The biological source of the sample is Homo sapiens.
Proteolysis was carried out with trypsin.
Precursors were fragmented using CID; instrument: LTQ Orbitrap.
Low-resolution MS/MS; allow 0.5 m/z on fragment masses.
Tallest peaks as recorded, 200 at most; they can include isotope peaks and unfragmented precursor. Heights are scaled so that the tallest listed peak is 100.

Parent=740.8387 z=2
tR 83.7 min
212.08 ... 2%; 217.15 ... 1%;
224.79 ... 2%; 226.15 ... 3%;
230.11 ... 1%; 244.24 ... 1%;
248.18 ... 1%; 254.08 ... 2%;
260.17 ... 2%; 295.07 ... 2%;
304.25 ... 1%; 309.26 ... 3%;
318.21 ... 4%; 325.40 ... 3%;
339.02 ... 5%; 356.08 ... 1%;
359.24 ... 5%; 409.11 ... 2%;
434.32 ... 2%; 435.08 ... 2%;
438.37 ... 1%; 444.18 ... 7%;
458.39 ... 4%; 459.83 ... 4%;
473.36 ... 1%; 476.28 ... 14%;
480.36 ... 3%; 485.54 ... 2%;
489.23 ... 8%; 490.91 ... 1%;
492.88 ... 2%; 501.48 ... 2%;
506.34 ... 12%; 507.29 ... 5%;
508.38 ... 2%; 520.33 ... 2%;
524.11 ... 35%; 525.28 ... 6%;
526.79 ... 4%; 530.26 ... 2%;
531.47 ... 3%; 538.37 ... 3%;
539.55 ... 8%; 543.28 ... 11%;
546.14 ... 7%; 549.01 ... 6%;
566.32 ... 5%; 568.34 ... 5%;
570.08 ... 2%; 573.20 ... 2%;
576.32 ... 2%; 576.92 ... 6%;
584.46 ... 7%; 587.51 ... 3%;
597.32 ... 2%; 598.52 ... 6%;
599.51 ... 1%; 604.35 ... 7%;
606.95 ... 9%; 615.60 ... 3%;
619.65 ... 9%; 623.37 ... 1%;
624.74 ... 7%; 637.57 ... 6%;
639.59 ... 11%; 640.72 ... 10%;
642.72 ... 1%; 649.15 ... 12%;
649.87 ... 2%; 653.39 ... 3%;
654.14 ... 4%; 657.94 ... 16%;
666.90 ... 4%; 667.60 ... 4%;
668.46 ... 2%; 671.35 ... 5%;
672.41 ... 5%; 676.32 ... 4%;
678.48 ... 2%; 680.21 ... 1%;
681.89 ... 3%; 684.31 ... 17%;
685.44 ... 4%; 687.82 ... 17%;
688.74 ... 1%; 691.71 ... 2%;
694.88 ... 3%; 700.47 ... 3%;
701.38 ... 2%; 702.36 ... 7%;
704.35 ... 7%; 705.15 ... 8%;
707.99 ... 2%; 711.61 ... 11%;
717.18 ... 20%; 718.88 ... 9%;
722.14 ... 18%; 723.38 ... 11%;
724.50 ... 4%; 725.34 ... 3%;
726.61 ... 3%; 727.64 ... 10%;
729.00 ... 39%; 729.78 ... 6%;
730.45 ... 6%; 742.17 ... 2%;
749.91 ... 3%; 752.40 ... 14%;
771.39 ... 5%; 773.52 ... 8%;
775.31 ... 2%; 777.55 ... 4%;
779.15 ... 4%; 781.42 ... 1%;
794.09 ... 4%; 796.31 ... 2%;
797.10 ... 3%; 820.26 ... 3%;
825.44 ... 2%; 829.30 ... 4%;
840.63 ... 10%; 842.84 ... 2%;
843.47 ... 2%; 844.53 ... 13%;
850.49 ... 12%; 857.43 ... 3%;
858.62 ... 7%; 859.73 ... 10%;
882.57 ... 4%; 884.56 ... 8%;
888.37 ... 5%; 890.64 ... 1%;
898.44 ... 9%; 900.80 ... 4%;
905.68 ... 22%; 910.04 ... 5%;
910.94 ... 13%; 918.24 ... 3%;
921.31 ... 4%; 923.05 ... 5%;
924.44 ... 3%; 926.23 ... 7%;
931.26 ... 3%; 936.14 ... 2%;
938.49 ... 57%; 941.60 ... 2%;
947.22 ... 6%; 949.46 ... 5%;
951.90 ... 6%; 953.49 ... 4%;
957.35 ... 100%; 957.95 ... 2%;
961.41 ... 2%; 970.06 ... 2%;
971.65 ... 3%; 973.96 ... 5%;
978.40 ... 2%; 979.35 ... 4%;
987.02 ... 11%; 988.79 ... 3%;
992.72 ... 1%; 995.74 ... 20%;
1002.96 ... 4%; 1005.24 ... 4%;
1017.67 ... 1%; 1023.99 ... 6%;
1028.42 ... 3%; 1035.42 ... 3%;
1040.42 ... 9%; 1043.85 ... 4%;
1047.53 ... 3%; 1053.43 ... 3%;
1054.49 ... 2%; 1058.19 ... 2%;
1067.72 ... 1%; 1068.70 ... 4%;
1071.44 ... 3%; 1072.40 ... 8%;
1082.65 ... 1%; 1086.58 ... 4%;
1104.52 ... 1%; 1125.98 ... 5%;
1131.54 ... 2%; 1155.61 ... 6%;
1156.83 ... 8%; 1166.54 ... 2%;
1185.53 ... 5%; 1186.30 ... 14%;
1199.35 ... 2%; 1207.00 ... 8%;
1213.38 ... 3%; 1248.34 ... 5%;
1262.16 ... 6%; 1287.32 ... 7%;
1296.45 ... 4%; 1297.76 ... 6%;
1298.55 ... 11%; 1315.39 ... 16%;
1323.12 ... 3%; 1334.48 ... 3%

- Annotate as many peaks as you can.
  y3 409.11, y4 524.11, y6 752.40, y7 938.49, y11 1296.45, b5 444.18, b6 543.28, b7 729.00, b8 844.53, b9 957.35, b10 1072.40, b11 1186.30, b12 1315.39, b12-NH3 1298.55

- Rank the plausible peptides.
  ALSGDVWDIDNEF
Match probability: 99%

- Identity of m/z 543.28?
  m/z 543.28 = b6; the first 6 residues (ALSGDV), charge 1+.

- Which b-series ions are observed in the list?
  b5, b6, b7, b8, b9, b10, b11 and b12.

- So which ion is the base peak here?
  The ion b9 accounts for m/z 957.35: the first 9 residues (ALSGDVWDI), charge 1+.

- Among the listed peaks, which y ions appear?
  y3, y4, y6, y7 and y11.